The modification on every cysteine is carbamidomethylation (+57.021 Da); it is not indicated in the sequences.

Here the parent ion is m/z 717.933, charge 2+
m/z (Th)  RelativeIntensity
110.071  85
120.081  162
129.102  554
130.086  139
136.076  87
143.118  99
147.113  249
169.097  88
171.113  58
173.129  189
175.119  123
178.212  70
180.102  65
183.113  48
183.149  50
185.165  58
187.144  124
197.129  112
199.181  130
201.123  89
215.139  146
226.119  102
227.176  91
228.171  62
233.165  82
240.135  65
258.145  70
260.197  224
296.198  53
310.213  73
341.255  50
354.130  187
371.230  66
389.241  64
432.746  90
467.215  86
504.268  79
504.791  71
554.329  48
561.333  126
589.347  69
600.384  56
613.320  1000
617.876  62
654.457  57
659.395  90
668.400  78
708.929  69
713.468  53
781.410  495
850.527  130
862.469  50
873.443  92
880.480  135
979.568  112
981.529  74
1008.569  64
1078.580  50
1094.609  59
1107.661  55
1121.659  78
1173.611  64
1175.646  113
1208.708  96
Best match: no reliable match
Precursor neutral mass: 1433.851 Da

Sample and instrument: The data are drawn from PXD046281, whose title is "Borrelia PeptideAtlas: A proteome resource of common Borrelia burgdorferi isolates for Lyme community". The specimen is from Borreliella burgdorferi. The sample: run type: fraction series; strain: B31-5A4; extract: total proteome, high pH reversed-phase fractionation; fraction: fraction 8.